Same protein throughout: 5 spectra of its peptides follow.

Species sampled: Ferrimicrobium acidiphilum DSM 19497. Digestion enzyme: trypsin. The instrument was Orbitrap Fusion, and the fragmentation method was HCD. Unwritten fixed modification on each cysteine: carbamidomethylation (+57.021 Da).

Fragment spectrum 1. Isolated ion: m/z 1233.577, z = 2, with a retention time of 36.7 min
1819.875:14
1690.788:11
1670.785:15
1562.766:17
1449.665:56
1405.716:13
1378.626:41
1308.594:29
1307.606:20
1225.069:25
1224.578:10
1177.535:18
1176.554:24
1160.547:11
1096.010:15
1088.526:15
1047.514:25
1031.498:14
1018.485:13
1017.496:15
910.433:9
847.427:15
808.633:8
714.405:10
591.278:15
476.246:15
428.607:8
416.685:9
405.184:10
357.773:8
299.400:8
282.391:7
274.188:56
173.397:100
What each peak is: 274.188 = y2, 476.246 = y4, 591.278 = y5, 847.427 = y8, 1047.514 = y10, 1176.554 = y11, 1307.606 = y12, 1378.626 = y13, 1449.665 = y14, 1562.766 = y15, 1690.788 = y16, 1819.875 = y17, 910.433 = y17++, 1031.498 = y19++, 1096.010 = y20++, 405.184 = b3, 1017.496 = b8, 1088.526 = b9, 1224.578 = parent-H2O++, 1225.069 = parent-NH3++
Ranking:
1. FQELEEQLAAMEAEGAKDSDVR (99%)

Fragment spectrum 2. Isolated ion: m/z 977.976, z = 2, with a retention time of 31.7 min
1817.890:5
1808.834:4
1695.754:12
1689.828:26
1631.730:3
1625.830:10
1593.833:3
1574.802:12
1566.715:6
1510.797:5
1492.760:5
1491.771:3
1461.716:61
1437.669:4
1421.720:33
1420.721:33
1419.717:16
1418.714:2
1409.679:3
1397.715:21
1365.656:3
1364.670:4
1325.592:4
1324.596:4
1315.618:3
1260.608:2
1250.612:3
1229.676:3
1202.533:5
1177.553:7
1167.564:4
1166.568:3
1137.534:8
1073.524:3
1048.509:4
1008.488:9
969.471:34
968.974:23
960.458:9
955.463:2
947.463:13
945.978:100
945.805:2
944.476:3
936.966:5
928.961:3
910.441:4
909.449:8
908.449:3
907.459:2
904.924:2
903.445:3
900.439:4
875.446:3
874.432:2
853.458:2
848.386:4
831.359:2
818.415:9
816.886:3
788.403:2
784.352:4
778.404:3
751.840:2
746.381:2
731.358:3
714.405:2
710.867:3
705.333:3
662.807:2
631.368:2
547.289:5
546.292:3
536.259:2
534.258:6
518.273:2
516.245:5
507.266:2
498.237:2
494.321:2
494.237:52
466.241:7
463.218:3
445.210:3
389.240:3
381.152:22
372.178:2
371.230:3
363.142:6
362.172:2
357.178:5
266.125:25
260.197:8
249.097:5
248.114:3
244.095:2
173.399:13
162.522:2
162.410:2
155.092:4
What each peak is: 260.197 = y2, 389.240 = y3, 631.368 = y5, 778.404 = y6, 1008.488 = y8, 1137.534 = y9, 1250.612 = y10, 1364.670 = y11, 1461.716 = y12, 731.358 = y12++, 1574.802 = y13, 1689.828 = y14, 1817.890 = y15, 909.449 = y15++, 266.125 = b2, 381.152 = b3, 494.237 = b4, 705.333 = b6, 818.415 = b7, 947.463 = b8, 1048.509 = b9, 1177.553 = b10, 1324.596 = b11, 1437.669 = b12, 1566.715 = b13, 1695.754 = b14, 848.386 = b14++, 1808.834 = b15, 904.924 = b15++, 371.230 = y3-H2O, 714.405 = y6-CH4SO, 1397.715 = y12-CH4SO, 1510.797 = y13-CH4SO, 1625.830 = y14-CH4SO, 900.439 = y15-H2O++, 248.114 = b2-H2O, 249.097 = b2-NH3, 363.142 = b3-H2O, 516.245 = b9-NH3++, 466.241 = a4, 1409.679 = a12, 945.978 = parent-CH4SO++, 968.974 = parent-H2O++, 969.471 = parent-NH3++, 244.095 = QD internal, 357.178 = QDL internal, 372.178 = LEE internal, 1325.592 = b11 iso1
Ranking:
1. HQDLPNLETEM(+15.99)LEEIK (99%)
Likely interfering peptide: PTYTAPGVYVEEVPSSQK, charge 2, m/z 976.48; its peaks: 362.172 = b3, 463.218 = b4, 534.258 = b5, 546.292 = y5, 903.445 = y8, 1418.714 = y13

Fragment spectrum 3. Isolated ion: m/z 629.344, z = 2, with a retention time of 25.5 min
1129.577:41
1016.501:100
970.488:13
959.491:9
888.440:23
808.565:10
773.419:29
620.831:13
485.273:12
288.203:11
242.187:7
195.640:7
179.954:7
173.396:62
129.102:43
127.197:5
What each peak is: 288.203 = y2, 773.419 = y7, 888.440 = y8, 959.491 = y9, 1016.501 = y10, 1129.577 = y11, 242.187 = b2, 485.273 = b5, 970.488 = b10, 620.831 = parent-NH3++
Ranking:
1. KIGADGEVAELR (99%)

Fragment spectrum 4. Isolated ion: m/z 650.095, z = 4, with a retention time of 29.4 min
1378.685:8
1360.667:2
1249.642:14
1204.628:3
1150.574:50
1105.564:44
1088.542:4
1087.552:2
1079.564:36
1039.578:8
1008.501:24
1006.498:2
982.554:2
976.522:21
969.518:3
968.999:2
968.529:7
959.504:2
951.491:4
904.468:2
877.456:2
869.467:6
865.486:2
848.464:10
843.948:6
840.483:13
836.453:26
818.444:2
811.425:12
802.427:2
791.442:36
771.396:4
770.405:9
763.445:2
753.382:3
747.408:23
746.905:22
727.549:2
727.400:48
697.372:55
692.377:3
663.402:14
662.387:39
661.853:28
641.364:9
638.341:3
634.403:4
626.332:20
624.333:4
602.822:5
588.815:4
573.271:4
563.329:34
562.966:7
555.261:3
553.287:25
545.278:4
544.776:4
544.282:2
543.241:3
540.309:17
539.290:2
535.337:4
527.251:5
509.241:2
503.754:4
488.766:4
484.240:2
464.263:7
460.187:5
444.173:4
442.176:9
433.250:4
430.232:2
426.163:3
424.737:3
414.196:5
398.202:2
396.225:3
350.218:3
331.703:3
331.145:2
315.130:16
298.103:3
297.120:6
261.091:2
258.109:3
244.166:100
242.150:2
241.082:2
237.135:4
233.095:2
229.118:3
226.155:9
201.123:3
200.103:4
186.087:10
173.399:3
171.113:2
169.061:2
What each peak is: 244.166 = y2, 641.364 = y6, 770.405 = y7, 869.467 = y8, 982.554 = y9, 540.309 = y10++, 626.332 = y12++, 661.853 = y13++, 697.372 = y14++, 746.905 = y15++, 811.425 = y16++, 1249.642 = y24++, 237.135 = b2, 350.218 = b3, 464.263 = b4, 563.329 = b5, 331.703 = b6++, 791.442 = b7, 396.225 = b7++, 848.464 = b8, 424.737 = b8++, 976.522 = b9, 488.766 = b9++, 1105.564 = b10, 553.287 = b10++, 1204.628 = b11, 602.822 = b11++, 638.341 = b12++, 226.155 = y2-H2O, 624.333 = y6-NH3, 753.382 = y7-NH3, 588.815 = y11-H2O++, 802.427 = y16-H2O++, 959.504 = b9-NH3, 1087.552 = b10-H2O, 1088.542 = b10-NH3, 544.282 = b10-H2O++, 544.776 = b10-NH3++, 535.337 = a5, 763.445 = a7, 171.113 = VA internal, 186.087 = GQ internal, 200.103 = AAG internal, 201.123 = VE-CO internal, 229.118 = VE internal, 242.150 = VAA internal, 258.109 = QE internal, 297.120 = EGQ-H2O internal, 315.130 = EGQ internal, 398.202 = GPKD internal, 414.196 = VEGQ internal, 444.173 = EGQE internal, 545.278 = b10-NH3++ iso1, 747.408 = y15++ iso1
Ranking:
1. VHLNVVEGQEVAAGDPLVEGPKDPK (99%)
Likely interfering peptide: EMAQIPSIGEPK, charge 2, m/z 650.33; its peaks: 261.091 = b2, 430.232 = y4, 460.187 = b4, 573.271 = b5, 727.400 = y7, 840.483 = y8, 1039.578 = y10

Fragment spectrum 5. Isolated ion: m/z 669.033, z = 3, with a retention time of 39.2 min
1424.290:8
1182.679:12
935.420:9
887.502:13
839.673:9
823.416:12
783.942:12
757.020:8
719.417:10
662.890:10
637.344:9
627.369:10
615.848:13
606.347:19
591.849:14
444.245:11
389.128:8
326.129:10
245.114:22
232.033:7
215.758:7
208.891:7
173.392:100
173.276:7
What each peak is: 637.344 = y4, 887.502 = y6, 444.245 = y6++, 1182.679 = y9, 591.849 = y9++, 627.369 = y10++, 662.890 = y11++, 719.417 = y12++, 783.942 = y13++, 606.347 = y15+++, 326.129 = b3, 823.416 = b8
Ranking:
1. MGHIELAAPVVHIWYLR (99%)

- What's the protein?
  DNA-directed RNA polymerase subunit beta' (rpoC, A0A0D8FX28).

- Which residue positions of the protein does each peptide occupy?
  MGHIELAAPVVHIWYLR (92-108), HQDLPNLETEMLEEIK (152-167), FQELEEQLAAMEAEGAKDSDVR (181-202), KIGADGEVAELR (646-657), VHLNVVEGQEVAAGDPLVEGPKDPK (1076-1100).

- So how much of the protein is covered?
  Covered residues: 92/1281 (7%).